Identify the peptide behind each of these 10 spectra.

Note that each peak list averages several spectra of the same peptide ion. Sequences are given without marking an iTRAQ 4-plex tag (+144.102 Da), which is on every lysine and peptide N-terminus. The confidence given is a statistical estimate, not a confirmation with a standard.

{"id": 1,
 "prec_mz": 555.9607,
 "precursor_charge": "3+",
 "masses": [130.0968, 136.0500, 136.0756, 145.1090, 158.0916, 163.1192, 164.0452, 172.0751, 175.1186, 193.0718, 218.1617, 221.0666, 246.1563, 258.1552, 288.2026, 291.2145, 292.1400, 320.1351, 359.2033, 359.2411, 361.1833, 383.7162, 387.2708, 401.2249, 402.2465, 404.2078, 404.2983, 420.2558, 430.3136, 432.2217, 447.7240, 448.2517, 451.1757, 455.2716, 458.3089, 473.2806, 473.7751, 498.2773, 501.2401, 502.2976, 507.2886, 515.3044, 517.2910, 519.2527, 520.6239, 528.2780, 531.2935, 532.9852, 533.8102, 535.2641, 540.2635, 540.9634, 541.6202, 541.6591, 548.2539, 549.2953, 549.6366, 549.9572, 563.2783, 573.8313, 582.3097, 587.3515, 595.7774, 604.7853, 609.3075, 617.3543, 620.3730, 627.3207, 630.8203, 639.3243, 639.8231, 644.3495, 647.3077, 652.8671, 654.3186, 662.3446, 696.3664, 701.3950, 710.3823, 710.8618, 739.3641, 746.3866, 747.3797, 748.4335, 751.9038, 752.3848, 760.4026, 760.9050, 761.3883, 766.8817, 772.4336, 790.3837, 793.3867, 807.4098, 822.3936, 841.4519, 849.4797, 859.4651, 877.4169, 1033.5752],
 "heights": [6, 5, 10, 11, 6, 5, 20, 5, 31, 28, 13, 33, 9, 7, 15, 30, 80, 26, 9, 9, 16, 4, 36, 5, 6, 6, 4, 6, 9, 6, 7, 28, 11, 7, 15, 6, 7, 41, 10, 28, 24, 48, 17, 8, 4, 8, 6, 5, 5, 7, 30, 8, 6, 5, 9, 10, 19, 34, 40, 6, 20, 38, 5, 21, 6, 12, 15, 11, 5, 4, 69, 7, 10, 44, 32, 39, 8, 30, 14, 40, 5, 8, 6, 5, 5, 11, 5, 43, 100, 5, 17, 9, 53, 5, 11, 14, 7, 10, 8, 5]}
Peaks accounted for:
175.1186	y1
515.3044	y4
258.1552	y4^2+
644.3495	y5
807.4098	y6
404.2078	y6^2+
447.7240	y7^2+
540.2635	y9^2+
604.7853	y10^2+
654.3186	y11^2+
710.8618	y12^2+
246.1563	b1
359.2411	b2
458.3089	b3
587.3515	b4
701.3950	b5
772.4336	b6
859.4651	b7
746.3866	b12^2+
158.0916	y1-NH3
401.2249	y3-NH3
498.2773	y4-NH3
627.3207	y5-NH3
790.3837	y6-NH3
877.4169	y7-NH3
595.7774	y10-H2O^2+
841.4519	b7-H2O
218.1617	a1
430.3136	a3
549.9572	p-H2O^3+
451.1757	ASYE internal
136.0756	imm(Y)
145.1090	cleaved tag
ID: TLVENASYEPSRR [almost certain]

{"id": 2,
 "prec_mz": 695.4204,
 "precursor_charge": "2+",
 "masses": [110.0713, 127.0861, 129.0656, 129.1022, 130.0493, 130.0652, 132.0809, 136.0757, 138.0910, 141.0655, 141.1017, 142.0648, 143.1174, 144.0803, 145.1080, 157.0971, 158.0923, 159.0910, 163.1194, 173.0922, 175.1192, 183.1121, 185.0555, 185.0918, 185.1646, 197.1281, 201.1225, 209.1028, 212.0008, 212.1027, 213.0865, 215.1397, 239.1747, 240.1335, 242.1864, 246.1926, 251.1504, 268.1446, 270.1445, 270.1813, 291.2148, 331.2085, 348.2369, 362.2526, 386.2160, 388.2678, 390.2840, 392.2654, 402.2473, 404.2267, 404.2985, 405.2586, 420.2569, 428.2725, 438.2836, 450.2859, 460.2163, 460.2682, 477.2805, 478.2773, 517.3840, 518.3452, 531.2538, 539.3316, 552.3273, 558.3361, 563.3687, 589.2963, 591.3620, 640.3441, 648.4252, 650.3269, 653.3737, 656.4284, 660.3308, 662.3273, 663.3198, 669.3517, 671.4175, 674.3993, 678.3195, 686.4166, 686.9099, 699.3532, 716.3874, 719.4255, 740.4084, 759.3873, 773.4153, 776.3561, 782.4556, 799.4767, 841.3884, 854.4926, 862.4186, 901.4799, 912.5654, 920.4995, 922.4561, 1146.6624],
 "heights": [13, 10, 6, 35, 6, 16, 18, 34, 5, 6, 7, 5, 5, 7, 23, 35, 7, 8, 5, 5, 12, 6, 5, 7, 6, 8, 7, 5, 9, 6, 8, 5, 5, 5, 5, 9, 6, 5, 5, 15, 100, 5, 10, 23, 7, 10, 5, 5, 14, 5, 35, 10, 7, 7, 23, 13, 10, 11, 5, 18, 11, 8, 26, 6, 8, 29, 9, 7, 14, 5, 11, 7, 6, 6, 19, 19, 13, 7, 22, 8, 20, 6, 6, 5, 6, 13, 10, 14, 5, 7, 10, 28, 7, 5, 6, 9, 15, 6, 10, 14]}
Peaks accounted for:
175.1192	y1
558.3361	y5
671.4175	y6
799.4767	y7
912.5654	y8
1146.6624	y10
331.2085	b2
478.2773	b3
591.3620	b4
719.4255	b5
158.0923	y1-NH3
782.4556	y7-NH3
460.2682	b3-H2O
450.2859	a3
563.3687	a4
686.4166	p-H2O^2+
686.9099	p-NH3^2+
145.1080	cleaved tag
ID: VSFLQIGNVLR [almost certain]

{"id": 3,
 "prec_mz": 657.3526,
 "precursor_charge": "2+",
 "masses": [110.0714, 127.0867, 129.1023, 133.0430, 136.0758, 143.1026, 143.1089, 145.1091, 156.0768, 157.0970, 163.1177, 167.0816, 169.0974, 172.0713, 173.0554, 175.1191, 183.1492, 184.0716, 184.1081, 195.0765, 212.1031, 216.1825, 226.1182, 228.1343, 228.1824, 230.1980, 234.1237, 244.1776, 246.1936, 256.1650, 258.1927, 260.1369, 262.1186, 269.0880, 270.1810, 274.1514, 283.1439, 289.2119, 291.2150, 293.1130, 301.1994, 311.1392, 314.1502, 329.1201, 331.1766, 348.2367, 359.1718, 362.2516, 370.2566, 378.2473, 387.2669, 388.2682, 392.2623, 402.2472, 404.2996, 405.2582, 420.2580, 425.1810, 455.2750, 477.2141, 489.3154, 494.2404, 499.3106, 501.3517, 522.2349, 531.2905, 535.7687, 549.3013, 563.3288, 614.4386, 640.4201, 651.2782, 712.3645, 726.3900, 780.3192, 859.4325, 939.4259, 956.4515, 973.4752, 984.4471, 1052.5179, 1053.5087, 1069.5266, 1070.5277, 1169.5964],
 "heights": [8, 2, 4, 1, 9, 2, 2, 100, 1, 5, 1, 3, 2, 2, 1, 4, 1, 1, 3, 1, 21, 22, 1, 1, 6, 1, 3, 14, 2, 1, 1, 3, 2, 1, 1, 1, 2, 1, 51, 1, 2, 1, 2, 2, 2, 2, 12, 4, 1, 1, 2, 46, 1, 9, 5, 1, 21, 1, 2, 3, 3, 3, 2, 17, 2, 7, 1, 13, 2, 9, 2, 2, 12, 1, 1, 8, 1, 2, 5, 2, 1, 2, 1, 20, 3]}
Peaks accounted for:
291.2150	y1
420.2580	y2
549.3013	y3
712.3645	y4
859.4325	y5
973.4752	y6
1070.5277	y7
535.7687	y7^2+
244.1776	b1
455.2750	b3
402.2472	y2-H2O
531.2905	y3-H2O
956.4515	y6-NH3
1052.5179	y7-H2O
1053.5087	y7-NH3
216.1825	a1
359.1718	PNF internal
425.1810	NFY internal
522.2349	PNFY internal
651.2782	PNFYE internal
780.3192	PNFYEE internal
136.0758	imm(Y)
145.1091	cleaved tag
ID: VPNFYEEK [almost certain]

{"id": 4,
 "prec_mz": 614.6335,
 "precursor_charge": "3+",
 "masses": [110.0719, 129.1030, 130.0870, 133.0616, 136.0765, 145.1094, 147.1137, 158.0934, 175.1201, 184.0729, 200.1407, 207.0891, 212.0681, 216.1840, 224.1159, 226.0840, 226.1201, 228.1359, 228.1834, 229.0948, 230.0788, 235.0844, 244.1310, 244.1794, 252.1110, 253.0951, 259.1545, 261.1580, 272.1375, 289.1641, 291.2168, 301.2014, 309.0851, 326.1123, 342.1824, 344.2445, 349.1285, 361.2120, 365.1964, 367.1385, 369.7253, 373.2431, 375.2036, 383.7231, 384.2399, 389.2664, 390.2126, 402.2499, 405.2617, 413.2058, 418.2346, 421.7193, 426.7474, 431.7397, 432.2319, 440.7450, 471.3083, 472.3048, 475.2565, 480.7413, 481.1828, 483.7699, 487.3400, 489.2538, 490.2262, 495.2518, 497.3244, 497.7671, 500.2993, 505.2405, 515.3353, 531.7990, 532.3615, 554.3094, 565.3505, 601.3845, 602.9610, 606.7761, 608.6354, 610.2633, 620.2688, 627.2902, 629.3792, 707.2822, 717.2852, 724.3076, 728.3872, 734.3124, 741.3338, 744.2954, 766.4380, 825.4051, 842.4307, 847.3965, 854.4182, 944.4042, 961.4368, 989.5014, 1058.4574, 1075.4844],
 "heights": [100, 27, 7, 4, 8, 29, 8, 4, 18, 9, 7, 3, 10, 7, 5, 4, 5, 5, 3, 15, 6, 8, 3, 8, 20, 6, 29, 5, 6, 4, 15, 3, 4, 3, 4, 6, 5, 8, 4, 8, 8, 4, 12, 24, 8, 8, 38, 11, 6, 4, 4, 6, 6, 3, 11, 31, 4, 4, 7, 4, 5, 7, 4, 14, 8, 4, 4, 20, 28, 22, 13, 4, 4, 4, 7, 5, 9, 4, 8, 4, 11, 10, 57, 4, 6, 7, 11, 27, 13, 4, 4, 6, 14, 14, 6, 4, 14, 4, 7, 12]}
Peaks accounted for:
175.1201	y1
289.1641	y2
390.2126	y3
505.2405	y4
620.2688	y5
734.3124	y6
847.3965	y7
961.4368	y8
244.1794	b1
301.2014	b2
402.2499	b3
515.3353	b4
629.3792	b5
766.4380	b6
383.7231	b6^2+
158.0934	y1-NH3
272.1375	y2-NH3
717.2852	y6-NH3
1058.4574	y9-H2O
384.2399	b3-H2O
497.3244	b4-H2O
432.2319	b7-H2O^2+
489.2538	b8-H2O^2+
216.1840	a1
487.3400	a4
601.3845	a5
608.6354	p-H2O^3+
200.1407	LN-CO internal
224.1159	NH-CO internal
228.1359	LN internal
230.0788	DN internal
252.1110	NH internal
253.0951	HD internal
342.1824	NLN internal
365.1964	LNH internal
367.1385	NHD internal
481.1828	NHDN internal
110.0719	imm(H)
145.1094	cleaved tag
ID: VGTLNHDNLNDDTNR [almost certain]

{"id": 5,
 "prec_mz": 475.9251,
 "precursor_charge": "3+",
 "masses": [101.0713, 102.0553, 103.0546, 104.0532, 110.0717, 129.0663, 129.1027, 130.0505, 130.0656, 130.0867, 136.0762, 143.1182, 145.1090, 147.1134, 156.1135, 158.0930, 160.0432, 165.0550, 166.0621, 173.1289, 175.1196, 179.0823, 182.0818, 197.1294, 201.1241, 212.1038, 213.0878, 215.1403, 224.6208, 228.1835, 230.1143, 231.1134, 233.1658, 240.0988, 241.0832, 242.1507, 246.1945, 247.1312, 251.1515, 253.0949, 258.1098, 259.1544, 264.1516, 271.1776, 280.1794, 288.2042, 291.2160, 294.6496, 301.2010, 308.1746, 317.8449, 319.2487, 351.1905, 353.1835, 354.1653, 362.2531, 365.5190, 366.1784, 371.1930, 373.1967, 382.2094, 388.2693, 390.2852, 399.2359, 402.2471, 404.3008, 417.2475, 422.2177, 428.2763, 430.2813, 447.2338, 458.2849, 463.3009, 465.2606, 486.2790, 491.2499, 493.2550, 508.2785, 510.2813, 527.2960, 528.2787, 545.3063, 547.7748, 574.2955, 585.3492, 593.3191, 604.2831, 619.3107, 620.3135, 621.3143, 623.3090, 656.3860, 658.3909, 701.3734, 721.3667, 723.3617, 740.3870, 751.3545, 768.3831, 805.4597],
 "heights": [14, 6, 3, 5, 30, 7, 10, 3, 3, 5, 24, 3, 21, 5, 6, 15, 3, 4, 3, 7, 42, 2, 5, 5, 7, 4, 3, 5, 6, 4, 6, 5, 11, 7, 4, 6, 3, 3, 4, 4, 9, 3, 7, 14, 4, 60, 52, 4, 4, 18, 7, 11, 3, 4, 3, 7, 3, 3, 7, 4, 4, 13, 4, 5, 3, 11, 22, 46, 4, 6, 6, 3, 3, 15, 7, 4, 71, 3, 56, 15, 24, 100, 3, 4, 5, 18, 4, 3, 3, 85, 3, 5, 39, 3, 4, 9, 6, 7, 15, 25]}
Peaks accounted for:
175.1196	y1
288.2042	y2
417.2475	y3
545.3063	y4
658.3909	y5
805.4597	y6
308.1746	b1
422.2177	b2
493.2550	b3
621.3143	b4
768.3831	b5
158.0930	y1-NH3
271.1776	y2-NH3
399.2359	y3-H2O
527.2960	y4-H2O
528.2787	y4-NH3
264.1516	y4-H2O^2+
604.2831	b4-NH3
751.3545	b5-NH3
280.1794	a1
465.2606	a3
593.3191	a4
740.3870	a5
230.1143	QE-CO internal
240.0988	QE-H2O internal
242.1507	IQ internal
258.1098	QE internal
353.1835	IQE-H2O internal
371.1930	IQE internal
101.0713	imm(Q)
102.0553	imm(E)
136.0762	imm(Y)
145.1090	cleaved tag
ID: YNAQFIQEIR [almost certain]

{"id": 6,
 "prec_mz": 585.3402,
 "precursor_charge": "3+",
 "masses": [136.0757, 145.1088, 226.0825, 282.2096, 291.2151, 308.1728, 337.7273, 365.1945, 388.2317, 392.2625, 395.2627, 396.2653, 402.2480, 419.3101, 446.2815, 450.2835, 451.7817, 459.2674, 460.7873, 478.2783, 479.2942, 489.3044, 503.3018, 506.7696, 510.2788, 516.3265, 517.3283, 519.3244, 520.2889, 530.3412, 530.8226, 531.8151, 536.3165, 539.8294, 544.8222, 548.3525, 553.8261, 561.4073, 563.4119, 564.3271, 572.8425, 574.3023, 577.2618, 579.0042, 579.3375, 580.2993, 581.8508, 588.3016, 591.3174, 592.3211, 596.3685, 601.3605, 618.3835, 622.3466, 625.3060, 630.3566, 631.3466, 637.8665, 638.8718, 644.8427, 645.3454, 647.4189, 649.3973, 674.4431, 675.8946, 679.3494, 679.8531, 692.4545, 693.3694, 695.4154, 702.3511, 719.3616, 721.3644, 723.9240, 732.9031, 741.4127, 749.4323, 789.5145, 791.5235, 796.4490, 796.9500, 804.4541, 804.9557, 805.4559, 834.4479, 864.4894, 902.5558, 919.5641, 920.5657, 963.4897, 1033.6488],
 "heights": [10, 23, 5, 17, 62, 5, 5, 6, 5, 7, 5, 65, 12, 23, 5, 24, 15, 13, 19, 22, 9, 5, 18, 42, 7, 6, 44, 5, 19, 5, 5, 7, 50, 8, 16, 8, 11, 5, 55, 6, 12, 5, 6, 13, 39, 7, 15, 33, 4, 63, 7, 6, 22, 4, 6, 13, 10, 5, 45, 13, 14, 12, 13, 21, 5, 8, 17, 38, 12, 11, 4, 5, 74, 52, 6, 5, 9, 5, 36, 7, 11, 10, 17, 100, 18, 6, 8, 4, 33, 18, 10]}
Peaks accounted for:
291.2151	y1
563.4119	y2
282.2096	y2^2+
692.4545	y3
791.5235	y4
396.2653	y4^2+
920.5657	y5
460.7873	y5^2+
1033.6488	y6
517.3283	y6^2+
581.8508	y7^2+
638.8718	y8^2+
695.4154	y9^2+
723.9240	y10^2+
308.1728	b1
365.1945	b2
478.2783	b3
592.3211	b4
721.3644	b5
834.4479	b6
963.4897	b7
674.4431	y3-H2O
337.7273	y3-H2O^2+
902.5558	y5-H2O
451.7817	y5-H2O^2+
572.8425	y7-H2O^2+
630.3566	y8-NH3^2+
450.2835	a3
564.3271	a4
693.3694	a5
579.3375	p-H2O^3+
402.2480	EK internal
136.0757	imm(Y)
145.1088	cleaved tag
ID: YGLNELEVEKK [almost certain]

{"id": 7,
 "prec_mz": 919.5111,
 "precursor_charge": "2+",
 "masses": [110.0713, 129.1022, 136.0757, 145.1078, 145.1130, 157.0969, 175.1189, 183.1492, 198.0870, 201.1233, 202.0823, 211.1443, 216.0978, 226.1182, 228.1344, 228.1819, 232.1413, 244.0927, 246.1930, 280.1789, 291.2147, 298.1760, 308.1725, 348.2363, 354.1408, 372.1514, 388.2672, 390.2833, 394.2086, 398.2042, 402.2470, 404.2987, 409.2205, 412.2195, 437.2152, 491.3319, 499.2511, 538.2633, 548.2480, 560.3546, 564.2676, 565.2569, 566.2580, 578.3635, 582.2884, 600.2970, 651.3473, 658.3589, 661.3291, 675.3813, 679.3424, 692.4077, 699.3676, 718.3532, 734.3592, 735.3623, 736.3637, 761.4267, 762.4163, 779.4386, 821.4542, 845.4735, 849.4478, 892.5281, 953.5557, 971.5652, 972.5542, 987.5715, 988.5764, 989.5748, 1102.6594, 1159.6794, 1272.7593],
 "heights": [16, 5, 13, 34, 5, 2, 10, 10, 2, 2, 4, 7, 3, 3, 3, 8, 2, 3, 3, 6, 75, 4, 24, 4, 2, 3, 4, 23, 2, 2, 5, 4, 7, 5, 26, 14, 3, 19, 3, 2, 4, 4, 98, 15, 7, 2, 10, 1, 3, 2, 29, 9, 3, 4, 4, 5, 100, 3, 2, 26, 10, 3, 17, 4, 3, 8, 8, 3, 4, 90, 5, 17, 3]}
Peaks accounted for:
291.2147	y1
390.2833	y2
491.3319	y3
578.3635	y4
692.4077	y5
779.4386	y6
892.5281	y7
989.5748	y8
1102.6594	y9
1159.6794	y10
1272.7593	y11
308.1725	b1
437.2152	b2
566.2580	b3
679.3424	b4
736.3637	b5
849.4478	b6
560.3546	y4-H2O
675.3813	y5-NH3
761.4267	y6-H2O
762.4163	y6-NH3
971.5652	y8-H2O
972.5542	y8-NH3
548.2480	b3-H2O
661.3291	b4-H2O
718.3532	b5-H2O
280.1789	a1
409.2205	a2
538.2633	a3
651.3473	a4
821.4542	a6
183.1492	IP-CO internal
201.1233	IS internal
202.0823	SN internal
211.1443	IP internal
298.1760	PIS internal
412.2195	PISN internal
499.2511	PISNS internal
600.2970	PISNST internal
136.0757	imm(Y)
145.1078	cleaved tag
ID: YEEIGIPISNSTVK [almost certain]

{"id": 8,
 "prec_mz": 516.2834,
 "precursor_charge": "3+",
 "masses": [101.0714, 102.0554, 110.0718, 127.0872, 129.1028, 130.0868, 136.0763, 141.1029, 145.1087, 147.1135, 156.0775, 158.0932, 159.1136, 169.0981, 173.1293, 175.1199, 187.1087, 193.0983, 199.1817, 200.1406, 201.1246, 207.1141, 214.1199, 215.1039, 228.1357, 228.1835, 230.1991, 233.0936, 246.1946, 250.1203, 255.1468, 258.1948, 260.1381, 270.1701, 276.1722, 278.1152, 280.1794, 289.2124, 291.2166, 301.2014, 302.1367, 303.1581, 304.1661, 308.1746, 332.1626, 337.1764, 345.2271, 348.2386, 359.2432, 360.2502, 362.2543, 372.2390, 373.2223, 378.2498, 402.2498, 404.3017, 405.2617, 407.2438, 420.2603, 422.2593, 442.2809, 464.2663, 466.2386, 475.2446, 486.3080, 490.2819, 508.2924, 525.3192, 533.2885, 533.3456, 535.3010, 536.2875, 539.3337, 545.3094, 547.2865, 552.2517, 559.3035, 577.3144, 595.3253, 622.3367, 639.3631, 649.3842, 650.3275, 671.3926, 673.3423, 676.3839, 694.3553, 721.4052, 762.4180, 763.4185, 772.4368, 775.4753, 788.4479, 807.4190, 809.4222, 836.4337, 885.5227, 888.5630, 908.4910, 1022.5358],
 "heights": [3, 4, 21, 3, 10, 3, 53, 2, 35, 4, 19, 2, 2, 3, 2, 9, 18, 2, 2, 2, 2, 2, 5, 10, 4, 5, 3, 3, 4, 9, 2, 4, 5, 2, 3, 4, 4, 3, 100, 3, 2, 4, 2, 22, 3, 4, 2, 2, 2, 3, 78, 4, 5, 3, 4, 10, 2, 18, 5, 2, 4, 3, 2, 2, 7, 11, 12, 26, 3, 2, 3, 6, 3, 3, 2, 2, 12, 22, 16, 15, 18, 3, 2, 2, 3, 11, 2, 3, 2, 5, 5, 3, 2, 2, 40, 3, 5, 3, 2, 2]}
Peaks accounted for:
291.2166	y1
362.2543	y2
525.3192	y3
639.3631	y4
308.1746	b1
407.2438	b2
508.2924	b3
595.3253	b4
809.4222	b6
908.4910	b7
1022.5358	b8
345.2271	y2-NH3
622.3367	y4-NH3
721.4052	y5-NH3
836.4337	y6-NH3
490.2819	b3-H2O
577.3144	b4-H2O
676.3839	b5-H2O
280.1794	a1
159.1136	SV-CO internal
169.0981	SV-H2O internal
173.1293	VT-CO internal
187.1087	SV internal
201.1246	VT internal
214.1199	VN internal
215.1039	VD internal
250.1203	NY-CO internal
278.1152	NY internal
302.1367	SVD internal
136.0763	imm(Y)
145.1087	cleaved tag
ID: YVTSVDVNYAK [almost certain]

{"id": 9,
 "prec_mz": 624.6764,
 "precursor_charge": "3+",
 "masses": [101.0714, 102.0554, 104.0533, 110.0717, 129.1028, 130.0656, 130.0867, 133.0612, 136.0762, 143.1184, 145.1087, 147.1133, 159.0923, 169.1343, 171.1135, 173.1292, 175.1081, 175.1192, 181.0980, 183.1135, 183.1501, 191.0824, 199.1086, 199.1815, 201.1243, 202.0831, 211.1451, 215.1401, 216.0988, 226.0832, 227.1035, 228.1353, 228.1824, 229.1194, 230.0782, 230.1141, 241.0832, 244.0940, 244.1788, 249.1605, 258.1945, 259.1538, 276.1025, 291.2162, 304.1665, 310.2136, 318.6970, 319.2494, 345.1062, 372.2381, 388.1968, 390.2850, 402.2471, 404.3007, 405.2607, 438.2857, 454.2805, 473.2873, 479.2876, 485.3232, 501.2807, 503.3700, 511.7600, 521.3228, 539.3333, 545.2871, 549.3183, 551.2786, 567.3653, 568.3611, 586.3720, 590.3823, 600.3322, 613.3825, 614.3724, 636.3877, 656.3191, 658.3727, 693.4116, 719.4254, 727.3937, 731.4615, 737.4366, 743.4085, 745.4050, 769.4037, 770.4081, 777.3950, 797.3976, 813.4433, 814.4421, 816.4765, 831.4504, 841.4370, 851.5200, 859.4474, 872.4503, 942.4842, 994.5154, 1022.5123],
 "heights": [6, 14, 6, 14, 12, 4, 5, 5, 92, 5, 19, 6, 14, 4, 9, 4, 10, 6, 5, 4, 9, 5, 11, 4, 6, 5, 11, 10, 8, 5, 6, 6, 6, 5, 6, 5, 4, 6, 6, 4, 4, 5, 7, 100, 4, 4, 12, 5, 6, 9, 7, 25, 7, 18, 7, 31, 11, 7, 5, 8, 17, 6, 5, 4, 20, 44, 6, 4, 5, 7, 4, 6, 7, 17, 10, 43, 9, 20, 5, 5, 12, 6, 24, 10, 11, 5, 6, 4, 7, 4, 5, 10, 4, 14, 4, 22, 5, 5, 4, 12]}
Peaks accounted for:
291.2162	y1
438.2857	y2
539.3333	y3
636.3877	y4
318.6970	y4^2+
737.4366	y5
244.1788	b1
545.2871	b3
658.3727	b4
745.4050	b5
859.4474	b6
1022.5123	b7
521.3228	y3-H2O
719.4254	y5-H2O
727.3937	b5-H2O
841.4370	b6-H2O
831.4504	a6
994.5154	a7
171.1135	TP-CO internal
173.1292	IS-CO internal
181.0980	TP-H2O internal
183.1135	IS-H2O internal
199.1086	TP internal
201.1243	IS internal
202.0831	SN internal
215.1401	IT internal
229.1194	DI internal
136.0762	imm(Y)
159.0923	imm(W)
145.1087	cleaved tag
ID: VWDISNYITPTFK [almost certain]

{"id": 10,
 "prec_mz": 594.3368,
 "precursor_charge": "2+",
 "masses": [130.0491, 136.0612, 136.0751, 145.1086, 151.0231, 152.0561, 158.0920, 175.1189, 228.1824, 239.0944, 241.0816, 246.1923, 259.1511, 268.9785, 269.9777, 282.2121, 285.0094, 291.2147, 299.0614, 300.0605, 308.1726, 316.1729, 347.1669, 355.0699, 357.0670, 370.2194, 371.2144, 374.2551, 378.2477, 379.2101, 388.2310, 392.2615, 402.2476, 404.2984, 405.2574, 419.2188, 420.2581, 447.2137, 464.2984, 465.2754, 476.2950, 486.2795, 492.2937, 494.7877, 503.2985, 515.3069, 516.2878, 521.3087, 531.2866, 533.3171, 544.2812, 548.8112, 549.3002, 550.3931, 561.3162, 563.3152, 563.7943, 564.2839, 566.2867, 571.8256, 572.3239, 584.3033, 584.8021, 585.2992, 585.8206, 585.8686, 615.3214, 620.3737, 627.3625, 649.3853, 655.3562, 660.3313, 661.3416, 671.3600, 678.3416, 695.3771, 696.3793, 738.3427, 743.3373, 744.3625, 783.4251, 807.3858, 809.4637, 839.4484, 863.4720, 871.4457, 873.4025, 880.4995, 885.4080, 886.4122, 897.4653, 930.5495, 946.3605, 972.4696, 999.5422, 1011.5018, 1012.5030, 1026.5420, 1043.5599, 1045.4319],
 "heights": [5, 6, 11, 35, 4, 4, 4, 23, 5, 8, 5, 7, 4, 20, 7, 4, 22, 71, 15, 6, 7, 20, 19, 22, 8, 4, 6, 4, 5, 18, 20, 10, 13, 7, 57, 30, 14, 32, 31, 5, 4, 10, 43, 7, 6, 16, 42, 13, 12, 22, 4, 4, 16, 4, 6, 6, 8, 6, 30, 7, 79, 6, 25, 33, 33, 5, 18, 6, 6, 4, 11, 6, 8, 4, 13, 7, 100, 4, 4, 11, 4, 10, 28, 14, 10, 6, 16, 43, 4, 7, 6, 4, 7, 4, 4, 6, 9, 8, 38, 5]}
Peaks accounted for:
291.2147	y1
405.2574	y2
533.3171	y3
696.3793	y4
809.4637	y5
880.4995	y6
308.1726	b1
379.2101	b2
492.2937	b3
655.3562	b4
897.4653	b6
388.2310	y2-NH3
515.3069	y3-H2O
516.2878	y3-NH3
863.4720	y6-NH3
464.2984	a3
627.3625	a4
585.8206	p-NH3^2+
136.0751	imm(Y)
145.1086	cleaved tag
ID: YAIYQNK [almost certain]

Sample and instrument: The material is from Plasmodium falciparum. The data were collected using HCD fragmentation.